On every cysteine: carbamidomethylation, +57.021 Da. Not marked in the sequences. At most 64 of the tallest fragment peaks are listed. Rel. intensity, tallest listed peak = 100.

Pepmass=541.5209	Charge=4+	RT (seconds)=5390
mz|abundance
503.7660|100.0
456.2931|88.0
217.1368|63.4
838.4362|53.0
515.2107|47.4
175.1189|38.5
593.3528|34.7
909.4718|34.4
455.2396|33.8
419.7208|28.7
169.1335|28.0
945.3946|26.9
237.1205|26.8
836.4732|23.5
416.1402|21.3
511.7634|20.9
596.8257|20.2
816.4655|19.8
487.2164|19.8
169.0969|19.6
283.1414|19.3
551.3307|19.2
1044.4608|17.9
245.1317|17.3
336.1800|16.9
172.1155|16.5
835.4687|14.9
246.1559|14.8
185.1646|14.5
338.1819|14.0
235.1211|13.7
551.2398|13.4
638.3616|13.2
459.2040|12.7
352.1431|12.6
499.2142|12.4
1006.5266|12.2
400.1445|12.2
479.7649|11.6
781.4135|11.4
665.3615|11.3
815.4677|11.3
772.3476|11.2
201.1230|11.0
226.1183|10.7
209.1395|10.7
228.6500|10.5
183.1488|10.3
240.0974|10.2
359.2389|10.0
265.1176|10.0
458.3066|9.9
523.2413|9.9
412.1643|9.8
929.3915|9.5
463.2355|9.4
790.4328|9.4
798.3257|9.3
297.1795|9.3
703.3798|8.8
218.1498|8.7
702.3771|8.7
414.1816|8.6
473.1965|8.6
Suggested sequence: MM(ox)HVPEGFVIPAGGMHPLAR (confidence 0.55); alternatively M(ox)MHVPEGFVIPAGGMHPLAR (confidence 0.45)
The doubt is over which residue is modified.
Source protein: Copper-binding protein (SPO0976, Q5LUS7)
Protein positions: 85-104
Organism: Ruegeria pomeroyi
Observed mass: 2162.054 Da
Fragment ions (best match):
internal PA	169.10
y1	175.12
internal PAG	226.12
y4 2+	228.65
internal HP	235.12
y2	246.16
internal PAGG	283.14
y5 2+	297.18
y10 3+	336.18
b3-CH4SO	352.14
y3	359.24
internal PAGGM	414.18
b3	416.14
y8 2+	419.72
y9 2+	455.24
y4	456.29
b8 2+	473.20
a4	487.22
y10 2+	503.77
b4	515.21
internal PAGGMH	551.24
y5	593.35
y14-NH3 2+	703.38
y7	781.41
b7	798.33
y8	838.44
y9	909.47
b8	945.39
y10	1006.53
b9	1044.46

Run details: Organisms in this study: Alteromonas macleodii and Ruegeria pomeroyi DSS-3. Conditions of this sample: strain: DSS-3; material: cells; medium: glucose + acetate. Proteolysis was carried out with trypsin. The instrument used was Orbitrap Fusion.